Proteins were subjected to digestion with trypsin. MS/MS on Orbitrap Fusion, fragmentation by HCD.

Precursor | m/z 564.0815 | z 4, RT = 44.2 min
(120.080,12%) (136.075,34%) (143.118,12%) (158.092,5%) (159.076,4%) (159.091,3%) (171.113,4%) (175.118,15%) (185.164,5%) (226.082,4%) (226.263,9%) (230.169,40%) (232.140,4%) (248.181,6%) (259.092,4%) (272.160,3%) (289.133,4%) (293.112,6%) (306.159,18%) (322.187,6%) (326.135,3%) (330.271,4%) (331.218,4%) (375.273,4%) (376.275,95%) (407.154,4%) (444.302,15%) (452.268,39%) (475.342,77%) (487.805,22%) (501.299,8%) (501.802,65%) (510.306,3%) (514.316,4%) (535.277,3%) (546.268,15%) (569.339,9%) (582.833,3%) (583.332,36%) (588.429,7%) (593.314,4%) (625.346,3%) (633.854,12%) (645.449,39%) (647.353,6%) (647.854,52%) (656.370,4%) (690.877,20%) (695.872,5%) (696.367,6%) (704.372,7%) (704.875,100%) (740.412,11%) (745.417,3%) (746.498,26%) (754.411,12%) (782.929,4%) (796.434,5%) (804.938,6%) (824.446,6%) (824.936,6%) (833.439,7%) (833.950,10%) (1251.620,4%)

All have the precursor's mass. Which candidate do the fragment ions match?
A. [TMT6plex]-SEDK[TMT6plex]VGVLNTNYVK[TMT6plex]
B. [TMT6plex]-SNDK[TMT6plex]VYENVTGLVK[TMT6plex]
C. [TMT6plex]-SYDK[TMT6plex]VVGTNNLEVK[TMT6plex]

B - [TMT6plex]-SNDK[TMT6plex]VYENVTGLVK[TMT6plex]. b and y ion matches: 2 for A, 14 for B and 2 for C.

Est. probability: 99%
Ion assignments:
136.075: imm. Y
143.118: internal GL-CO
159.076: internal TG
171.113: internal GL
230.169: whole tag
272.160: internal TGL
293.112: internal YE
376.275: y1
407.154: internal YEN
452.268: b4^2
475.342: y2
501.802: b5^2
546.268: b3
583.332: b6^2
588.429: y3
645.449: y4
647.854: b7^2
695.872: b8-H2O^2
696.367: b8-NH3^2
704.875: b8^2
746.498: y5
754.411: b9^2
804.938: b10^2
824.446: b11-H2O^2
824.936: b11-NH3^2
833.439: b11^2